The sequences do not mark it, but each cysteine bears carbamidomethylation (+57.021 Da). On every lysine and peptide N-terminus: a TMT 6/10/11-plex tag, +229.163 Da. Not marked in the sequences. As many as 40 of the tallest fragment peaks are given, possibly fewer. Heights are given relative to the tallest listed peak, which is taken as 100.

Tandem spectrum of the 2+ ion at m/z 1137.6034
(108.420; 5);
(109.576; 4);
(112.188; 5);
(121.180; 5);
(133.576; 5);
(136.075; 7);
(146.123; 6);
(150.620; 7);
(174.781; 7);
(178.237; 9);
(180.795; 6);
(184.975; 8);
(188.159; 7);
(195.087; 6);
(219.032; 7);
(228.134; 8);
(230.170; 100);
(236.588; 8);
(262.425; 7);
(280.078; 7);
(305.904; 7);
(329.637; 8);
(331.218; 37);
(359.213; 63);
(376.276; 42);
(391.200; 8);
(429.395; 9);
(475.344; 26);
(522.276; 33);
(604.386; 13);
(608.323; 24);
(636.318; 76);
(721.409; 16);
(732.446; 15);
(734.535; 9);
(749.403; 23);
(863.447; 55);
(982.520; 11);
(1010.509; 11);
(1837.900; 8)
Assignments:
| m/z | ion |
|---|---|
| 376.276 | y1 |
| 475.344 | y2 |
| 604.386 | y3 |
| 732.446 | y4 |
| 359.213 | b1 |
| 522.276 | b2 |
| 636.318 | b3 |
| 749.403 | b4 |
| 863.447 | b5 |
| 1010.509 | b6 |
| 331.218 | a1 |
| 608.323 | a3 |
| 721.409 | a4 |
| 982.520 | a6 |
| 228.134 | int(NL) |
| 391.200 | int(YNL) |
| 136.075 | Imm-Y |
| 230.170 | intact tag |
ID: EYNLNFSGSSTIQEVK
Reliability: 0.99
PTMs: only the fixed ones
Error: -1.0 ppm
Cleavages seen: 10 of 15
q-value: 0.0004
Taxon: Homo sapiens
Stretches of unproven order: S7-I12

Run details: The biological material was derived from Homo sapiens. The sample: material: secretome (cell culture supernatant). Protein digestion was performed with trypsin. For these measurements the instrument was Q Exactive.